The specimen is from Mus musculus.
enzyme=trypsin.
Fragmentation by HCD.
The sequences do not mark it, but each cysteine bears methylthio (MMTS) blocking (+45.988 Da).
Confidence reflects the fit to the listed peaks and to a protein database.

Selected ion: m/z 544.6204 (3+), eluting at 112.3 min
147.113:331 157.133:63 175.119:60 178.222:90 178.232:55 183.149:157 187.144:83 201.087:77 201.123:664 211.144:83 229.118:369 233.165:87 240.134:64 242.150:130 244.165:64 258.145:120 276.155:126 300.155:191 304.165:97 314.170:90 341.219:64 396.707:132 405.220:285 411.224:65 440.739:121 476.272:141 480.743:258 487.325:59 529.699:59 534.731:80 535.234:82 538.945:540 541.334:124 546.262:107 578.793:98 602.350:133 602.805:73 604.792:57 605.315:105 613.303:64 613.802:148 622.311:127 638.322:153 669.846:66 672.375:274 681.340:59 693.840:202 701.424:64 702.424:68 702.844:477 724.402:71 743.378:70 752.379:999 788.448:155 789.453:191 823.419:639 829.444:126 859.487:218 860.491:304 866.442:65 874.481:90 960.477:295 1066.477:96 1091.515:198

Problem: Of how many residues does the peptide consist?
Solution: 14 amino acid residues.

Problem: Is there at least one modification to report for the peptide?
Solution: None.

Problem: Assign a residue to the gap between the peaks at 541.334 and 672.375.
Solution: The spacing of 131.041 matches methionine (M), whose residue mass is 131.040.

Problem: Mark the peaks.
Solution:
y1 +K: 147.113
y2 +E: 276.155
y4 +SL: 476.272
y5 +E: 605.315
y6 +F: 752.379
y7 +A: 823.419
y8 +H: 960.477
y8^2: 480.743
y9 +M: 1091.515
y9^2: 546.262
y10^2 +I: 602.805
y11^2 +A: 638.322
y12^2 +E: 702.844
b5: 541.334
b6 +M: 672.375
b7^2 +H: 405.220
b8^2 +A: 440.739
b10^2 +FE: 578.793
b11^2 +S: 622.311
b13^2 +LE: 743.378
y2-H2O: 258.145
y12-H2O^2: 693.840
b2-NH3: 211.144
b4-NH3: 411.224
b7-NH3^2: 396.707
b11-H2O^2: 613.303
b11-NH3^2: 613.802
b12-H2O^2: 669.846
precursor-NH3^3: 538.945
int EA: 201.087
int SL: 201.123
int VE: 229.118
int VEA: 300.155
int EAI: 314.170

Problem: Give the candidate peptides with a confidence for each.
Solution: KVEAIMHAFESLEK
Estimated probability: 99%

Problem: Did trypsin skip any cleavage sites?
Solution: The chain stayed uncut after K1, which makes 1.

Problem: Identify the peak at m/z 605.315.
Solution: Peak m/z 605.315 -> y5: the last 5 residues (ESLEK), charge 1+.